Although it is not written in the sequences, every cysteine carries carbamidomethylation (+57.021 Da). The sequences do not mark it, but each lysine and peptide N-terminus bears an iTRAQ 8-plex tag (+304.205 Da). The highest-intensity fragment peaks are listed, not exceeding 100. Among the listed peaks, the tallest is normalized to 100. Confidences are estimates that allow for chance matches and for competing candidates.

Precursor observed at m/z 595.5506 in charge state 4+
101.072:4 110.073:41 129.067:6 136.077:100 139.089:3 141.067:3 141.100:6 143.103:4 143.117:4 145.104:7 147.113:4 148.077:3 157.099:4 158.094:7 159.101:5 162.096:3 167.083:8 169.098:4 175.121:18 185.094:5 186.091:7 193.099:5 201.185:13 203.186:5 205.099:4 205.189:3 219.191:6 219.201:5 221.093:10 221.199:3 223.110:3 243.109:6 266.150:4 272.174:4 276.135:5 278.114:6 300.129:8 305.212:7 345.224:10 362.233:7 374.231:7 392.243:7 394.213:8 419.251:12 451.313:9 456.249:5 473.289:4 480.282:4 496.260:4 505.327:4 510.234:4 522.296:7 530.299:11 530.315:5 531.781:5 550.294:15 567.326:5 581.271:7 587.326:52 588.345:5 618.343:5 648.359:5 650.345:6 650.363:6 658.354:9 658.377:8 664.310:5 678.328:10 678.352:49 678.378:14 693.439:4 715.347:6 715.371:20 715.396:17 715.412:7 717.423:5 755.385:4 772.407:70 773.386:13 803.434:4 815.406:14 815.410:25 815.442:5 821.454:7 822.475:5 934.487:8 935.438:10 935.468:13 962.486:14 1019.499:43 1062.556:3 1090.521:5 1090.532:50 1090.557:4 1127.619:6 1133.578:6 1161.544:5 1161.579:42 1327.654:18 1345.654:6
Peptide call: GGMQHFGAAPSVYGGAGGQGIR (99%)
Modified residues: only the fixed ones; Formula: C96[13C]7H159N32[15N]O30S; Calculated monoisotopic mass: 2378.1857 Da; Precursor mass error: -5.2 ppm; Cleavages seen: 19 of 21; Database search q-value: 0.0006; Protein: Keratin, type I cytoskeletal 20 (KRT20, A0ABI8A8U2); Position in protein: 31-52; Taxon: Felis catus; Measured neutral mass: 2378.173 Da
Ion assignments:
175.12: y1
345.22: y3
473.29: y4
530.30: y5
587.33: y6
658.35: y7
715.40: y8
772.41: y9
935.47: y10
362.23: b1
419.25: b2
550.29: b3
678.35: b4
815.41: b5
962.49: b6
1019.50: b7
1090.53: b8
1161.58: b9
1345.65: b11
158.09: y1-NH3
456.25: y4-NH3
755.39: y9-NH3
1327.65: b11-H2O
522.30: a3
934.49: a6
1133.58: a9
141.10: int(AP-CO)
169.10: int(AP)
221.09: int(YG)
243.11: int(GGQ)
276.14: int(FGA)
278.11: int(YGG)
300.13: int(GGQG)
110.07: immonium H
136.08: immonium Y
305.21: whole tag

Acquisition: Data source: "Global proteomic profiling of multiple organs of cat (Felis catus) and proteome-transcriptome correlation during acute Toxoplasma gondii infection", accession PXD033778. Taxon: Felis catus. The sample: time: 7 days post-infection. Proteolysis was carried out with trypsin. Acquired on TripleTOF 5600.